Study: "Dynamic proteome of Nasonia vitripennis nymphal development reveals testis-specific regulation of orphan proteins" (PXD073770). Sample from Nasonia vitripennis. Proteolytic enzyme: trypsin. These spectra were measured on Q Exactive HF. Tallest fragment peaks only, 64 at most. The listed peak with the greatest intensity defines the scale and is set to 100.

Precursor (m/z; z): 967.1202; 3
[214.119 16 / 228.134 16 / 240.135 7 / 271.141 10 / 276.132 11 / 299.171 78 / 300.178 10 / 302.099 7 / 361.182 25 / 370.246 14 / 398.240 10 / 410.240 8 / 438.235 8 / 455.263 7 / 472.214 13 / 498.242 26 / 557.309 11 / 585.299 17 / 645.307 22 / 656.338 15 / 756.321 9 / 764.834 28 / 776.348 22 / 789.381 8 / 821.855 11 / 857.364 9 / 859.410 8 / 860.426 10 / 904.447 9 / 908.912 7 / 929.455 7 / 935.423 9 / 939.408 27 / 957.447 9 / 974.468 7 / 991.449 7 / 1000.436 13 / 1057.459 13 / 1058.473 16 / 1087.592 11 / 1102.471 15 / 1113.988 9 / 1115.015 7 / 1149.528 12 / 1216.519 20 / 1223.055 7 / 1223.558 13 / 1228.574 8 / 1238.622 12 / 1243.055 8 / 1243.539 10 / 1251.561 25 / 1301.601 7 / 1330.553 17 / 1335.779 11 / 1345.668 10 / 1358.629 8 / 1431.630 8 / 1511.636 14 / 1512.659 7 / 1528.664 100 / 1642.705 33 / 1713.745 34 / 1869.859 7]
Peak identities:
* 214.12 = int. NV
* 228.13 = int. LN
* 271.14 = int. NVG
* 276.13 = int. GFA
* 299.17 = b3
* 302.10 = int. DEG
* 361.18 = y3
* 370.25 = a4
* 398.24 = b4
* 438.24 = b5-NH3
* 455.26 = b5
* 498.24 = y4
* 585.30 = b6-NH3
* 645.31 = y5
* 656.34 = b7-NH3
* 756.32 = y12-NH3²⁺
* 764.83 = y12²⁺
* 776.35 = y6
* 821.86 = y13²⁺
* 857.36 = y14²⁺
* 935.42 = y16²⁺
* 939.41 = y7
* 1057.46 = y18²⁺
* 1102.47 = y8
* 1113.99 = y19²⁺
* 1149.53 = y20²⁺
* 1216.52 = y9
* 1223.06 = y21²⁺
* 1223.56 = y21²⁺ M+1
* 1243.06 = y22-NH3²⁺
* 1251.56 = y22²⁺
* 1330.55 = y10
* 1431.63 = y11
* 1511.64 = y12-NH3
* 1528.66 = y12
* 1642.71 = y13
* 1713.75 = y14
* 1869.86 = y16
Possible peptides:
* ALNVGFALDEGVANPTNNYYMFHGER, 99%
Chemical formula: C129H187N35O40S
Error: -0.3 ppm
Bonds covered: 19 of 25
Protein match: N-acyl-aliphatic-L-amino acid amidohydrolase (A0A7M7R4K2)
Protein positions: 167-192
Species: Nasonia vitripennis
Precursor neutral mass: 2898.339 Da
Order not shown by the fragments: A1-N3, D9-E10, G11-V12, G24-R26